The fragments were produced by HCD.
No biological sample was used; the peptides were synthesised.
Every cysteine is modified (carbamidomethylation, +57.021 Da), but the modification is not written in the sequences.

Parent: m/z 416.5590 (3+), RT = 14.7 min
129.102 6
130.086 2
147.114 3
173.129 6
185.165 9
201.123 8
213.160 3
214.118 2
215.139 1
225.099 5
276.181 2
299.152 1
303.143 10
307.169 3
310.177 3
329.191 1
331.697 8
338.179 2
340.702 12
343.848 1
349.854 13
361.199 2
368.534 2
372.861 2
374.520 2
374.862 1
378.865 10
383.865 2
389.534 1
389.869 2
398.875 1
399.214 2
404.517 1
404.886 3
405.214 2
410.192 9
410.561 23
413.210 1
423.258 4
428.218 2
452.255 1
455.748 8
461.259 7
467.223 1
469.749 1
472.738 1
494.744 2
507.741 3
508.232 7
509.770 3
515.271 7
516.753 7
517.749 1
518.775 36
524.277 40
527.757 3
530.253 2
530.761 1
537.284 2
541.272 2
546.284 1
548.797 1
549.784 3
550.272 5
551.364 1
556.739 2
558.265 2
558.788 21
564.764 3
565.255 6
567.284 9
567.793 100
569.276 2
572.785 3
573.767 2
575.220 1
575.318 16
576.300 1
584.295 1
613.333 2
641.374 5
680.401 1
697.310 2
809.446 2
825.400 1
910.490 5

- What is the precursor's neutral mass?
  First m/z − 1.00728, then × 3: 1246.655 Da.

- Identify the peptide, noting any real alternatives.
  ISHTEEKLYK (prob. 99%)

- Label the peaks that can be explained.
  y1-18 at 129.102, y1-17 at 130.086, y1 at 147.114, a2 at 173.129, b2 at 201.123, int SH at 225.099, y4^2 at 276.181, y2 at 310.177, y5-18^2 at 331.697, b3 at 338.179, y5^2 at 340.702, y8^3 at 349.854, y9^3 at 378.865, prec-18^3 at 410.561, b7^2 at 413.210, y3 at 423.258, y7^2 at 455.748, b8^2 at 469.749, y8-18^2 at 515.271, y8^2 at 524.277, b5-18 at 550.272, y4 at 551.364, y9-18^2 at 558.788, y9^2 at 567.793, y5 at 680.401, b6 at 697.310, y6 at 809.446, b7 at 825.400, y7 at 910.490